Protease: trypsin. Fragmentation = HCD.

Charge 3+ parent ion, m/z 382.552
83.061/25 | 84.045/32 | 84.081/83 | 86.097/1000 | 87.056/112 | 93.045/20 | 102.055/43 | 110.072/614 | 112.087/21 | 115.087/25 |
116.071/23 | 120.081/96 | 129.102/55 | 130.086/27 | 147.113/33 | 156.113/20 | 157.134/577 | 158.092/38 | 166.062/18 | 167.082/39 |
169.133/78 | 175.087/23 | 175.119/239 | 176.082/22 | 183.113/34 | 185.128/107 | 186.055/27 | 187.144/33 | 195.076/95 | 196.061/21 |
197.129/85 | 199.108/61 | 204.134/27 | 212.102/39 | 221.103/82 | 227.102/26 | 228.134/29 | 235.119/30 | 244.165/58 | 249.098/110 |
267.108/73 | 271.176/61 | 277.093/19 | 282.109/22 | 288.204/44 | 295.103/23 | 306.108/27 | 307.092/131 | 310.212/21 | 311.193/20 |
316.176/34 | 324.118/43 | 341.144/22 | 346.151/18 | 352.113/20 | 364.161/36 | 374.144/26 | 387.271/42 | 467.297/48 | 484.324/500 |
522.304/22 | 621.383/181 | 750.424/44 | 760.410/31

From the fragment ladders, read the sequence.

The uncharged mass of the precursor at m/z 382.552 (3+) is 1144.634 Da.

y ions in order from the C-terminus, measured from water plus a proton (19.018):
y1 175.119: +156.101 = R
y2 288.204: +113.085 = L/I
y3 387.271: +99.067 = V
y4 484.324: +97.053 = P
y5 621.383: +137.059 = H
y6 750.424: +129.041 = E
MH+ exceeds the last y ion by 395.22, corresponding to residues left unassigned

Reading, N- to C-terminus: <395.22>EHPVLR (unresolved stretches are given as masses). Read L as L or I.

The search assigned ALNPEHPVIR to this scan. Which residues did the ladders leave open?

- ALNP: calculated 395.217, observed 395.22
The whole peptide comes to 1144.635 Da, against 1144.634 measured.

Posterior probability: 0.99
Marked peaks:
| m/z | ion |
|---|---|
| 84.05 | imm(E-H2O) |
| 86.10 | imm(L/I) |
| 87.06 | imm(N) |
| 102.06 | imm(E) |
| 110.07 | imm(H) |
| 112.09 | imm(R-NH3) |
| 157.13 | a2 |
| 158.09 | y1-NH3 |
| 169.13 | PV-CO internal |
| 175.12 | y1 |
| 185.13 | b2 |
| 197.13 | PV internal |
| 199.11 | PE-CO internal |
| 212.10 | NP internal |
| 227.10 | PE internal |
| 228.13 | LN internal |
| 235.12 | HP internal |
| 249.10 | EH-H2O internal |
| 267.11 | EH internal |
| 271.18 | a3 |
| 288.20 | y2 |
| 310.21 | PVI internal |
| 311.19 | y5^2 |
| 341.14 | NPE internal |
| 346.15 | PEH-H2O internal |
| 364.16 | PEH internal |
| 387.27 | y3 |
| 467.30 | y4-NH3 |
| 484.32 | y4 |
| 621.38 | y5 |
| 750.42 | y6 |